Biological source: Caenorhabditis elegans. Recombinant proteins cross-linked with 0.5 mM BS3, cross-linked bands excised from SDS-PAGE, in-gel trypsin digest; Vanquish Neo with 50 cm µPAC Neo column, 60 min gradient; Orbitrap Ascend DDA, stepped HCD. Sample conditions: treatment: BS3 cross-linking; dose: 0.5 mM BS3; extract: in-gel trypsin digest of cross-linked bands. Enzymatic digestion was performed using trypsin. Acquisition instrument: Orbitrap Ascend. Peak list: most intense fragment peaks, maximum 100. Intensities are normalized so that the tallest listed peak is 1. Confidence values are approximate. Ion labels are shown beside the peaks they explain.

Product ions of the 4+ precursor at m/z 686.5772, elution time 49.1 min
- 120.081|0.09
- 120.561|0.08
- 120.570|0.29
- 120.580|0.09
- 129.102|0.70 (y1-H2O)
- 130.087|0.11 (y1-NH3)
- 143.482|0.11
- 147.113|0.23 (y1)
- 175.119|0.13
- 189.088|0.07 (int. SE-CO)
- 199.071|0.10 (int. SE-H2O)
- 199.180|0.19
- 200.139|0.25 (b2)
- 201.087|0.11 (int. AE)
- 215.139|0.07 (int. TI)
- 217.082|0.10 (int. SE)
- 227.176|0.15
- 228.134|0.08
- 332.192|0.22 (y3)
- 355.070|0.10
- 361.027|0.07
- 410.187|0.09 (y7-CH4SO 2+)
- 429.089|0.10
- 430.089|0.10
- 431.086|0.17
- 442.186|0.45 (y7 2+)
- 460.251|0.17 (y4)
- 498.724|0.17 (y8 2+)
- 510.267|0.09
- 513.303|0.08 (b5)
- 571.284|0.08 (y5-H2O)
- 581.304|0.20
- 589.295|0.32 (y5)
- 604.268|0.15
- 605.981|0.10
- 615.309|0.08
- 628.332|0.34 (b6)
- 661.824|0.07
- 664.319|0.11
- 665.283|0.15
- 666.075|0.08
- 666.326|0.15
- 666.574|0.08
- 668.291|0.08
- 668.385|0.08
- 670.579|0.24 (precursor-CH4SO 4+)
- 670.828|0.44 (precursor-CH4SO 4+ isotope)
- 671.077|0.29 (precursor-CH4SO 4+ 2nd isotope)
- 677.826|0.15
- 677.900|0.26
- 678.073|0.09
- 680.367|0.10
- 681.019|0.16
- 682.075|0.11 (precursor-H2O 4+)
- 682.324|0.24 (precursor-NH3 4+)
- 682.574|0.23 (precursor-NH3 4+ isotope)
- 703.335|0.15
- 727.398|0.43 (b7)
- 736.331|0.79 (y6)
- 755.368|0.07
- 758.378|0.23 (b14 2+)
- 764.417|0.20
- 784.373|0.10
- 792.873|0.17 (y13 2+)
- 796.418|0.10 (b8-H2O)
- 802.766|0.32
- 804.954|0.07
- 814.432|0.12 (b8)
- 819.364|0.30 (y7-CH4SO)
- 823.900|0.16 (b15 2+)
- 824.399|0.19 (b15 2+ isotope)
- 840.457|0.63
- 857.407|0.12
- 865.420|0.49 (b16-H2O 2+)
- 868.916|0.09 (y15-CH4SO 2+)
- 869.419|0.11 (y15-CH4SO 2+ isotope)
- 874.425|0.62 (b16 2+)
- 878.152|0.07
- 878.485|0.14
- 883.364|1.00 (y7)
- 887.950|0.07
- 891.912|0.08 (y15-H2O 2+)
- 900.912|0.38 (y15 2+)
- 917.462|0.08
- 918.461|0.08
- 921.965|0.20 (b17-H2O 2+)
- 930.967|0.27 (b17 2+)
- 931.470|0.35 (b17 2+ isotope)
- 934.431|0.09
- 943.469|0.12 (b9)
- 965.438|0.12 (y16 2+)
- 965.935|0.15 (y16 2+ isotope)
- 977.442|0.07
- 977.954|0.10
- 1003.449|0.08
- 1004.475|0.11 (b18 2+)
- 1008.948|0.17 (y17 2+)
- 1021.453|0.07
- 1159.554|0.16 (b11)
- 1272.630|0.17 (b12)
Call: AKAELDVSESELKDMTIM[Oxidation]M[Oxidation]EQGQK
Confidence in the match: 99%
Other candidates: -
PTMs: oxidation on M18 and oxidation on M19; Precursor mass error: +1.3 ppm; Explained intensity: 66%; Taxon: Caenorhabditis elegans; Residues whose order the peaks leave open: A1-K2, A3-L5, S10-E11, K13-D14, G22-Q23